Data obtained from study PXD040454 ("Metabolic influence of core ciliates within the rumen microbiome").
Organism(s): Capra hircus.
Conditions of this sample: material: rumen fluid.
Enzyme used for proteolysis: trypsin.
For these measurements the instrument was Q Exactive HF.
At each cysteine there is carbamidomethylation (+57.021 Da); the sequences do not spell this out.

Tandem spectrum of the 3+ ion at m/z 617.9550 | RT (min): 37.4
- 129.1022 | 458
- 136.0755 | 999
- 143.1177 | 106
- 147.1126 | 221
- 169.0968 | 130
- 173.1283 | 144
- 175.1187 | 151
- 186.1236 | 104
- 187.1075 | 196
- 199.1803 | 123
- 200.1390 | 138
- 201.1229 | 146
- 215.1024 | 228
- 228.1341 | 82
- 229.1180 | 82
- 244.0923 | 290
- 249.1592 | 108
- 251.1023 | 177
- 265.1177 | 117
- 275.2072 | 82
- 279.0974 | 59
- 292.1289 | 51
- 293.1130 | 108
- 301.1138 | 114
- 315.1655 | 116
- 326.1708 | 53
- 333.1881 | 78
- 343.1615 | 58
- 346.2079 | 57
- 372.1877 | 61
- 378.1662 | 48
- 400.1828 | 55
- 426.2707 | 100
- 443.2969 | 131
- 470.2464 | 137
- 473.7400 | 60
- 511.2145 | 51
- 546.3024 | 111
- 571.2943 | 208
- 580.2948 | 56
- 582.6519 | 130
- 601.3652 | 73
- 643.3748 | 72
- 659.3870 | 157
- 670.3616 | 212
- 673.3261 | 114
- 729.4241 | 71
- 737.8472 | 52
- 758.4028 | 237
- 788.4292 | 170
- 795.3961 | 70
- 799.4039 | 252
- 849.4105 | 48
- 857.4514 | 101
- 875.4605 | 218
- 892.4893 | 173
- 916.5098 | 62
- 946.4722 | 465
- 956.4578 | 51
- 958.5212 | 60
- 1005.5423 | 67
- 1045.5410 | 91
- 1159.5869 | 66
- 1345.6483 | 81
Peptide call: VDYEGENVFEVTHASR (almost certain)
PTMs: none
Molecular formula: C80H118N22O29
Calculated monoisotopic mass: 1850.8435 Da
Precursor error: -0.2 ppm
Explained intensity: 42%
Cleavages seen: 12 of 15
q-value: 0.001
Observed mass: 1850.843 Da
Cleavage: one end was not made by the enzyme
Residues the ladder does not order: V1-D2, G5-E6, A14-S15
What each peak is: Imm-Y at 136.0755; y1 at 175.1187; a2 at 187.1075; b2 at 215.1024; internal-GEN at 301.1138; y3 at 333.1881; internal-ENV at 343.1615; b3 at 378.1662; internal-GENV at 400.1828; y4 at 470.2464; y8(2+) at 473.7400; y5 at 571.2943; y10(2+) at 580.2948; y6 at 670.3616; y12(2+) at 673.3261; y13(2+) at 737.8472; y7 at 799.4039; y8 at 946.4722; y9 at 1045.5410; y10 at 1159.5869; y12 at 1345.6483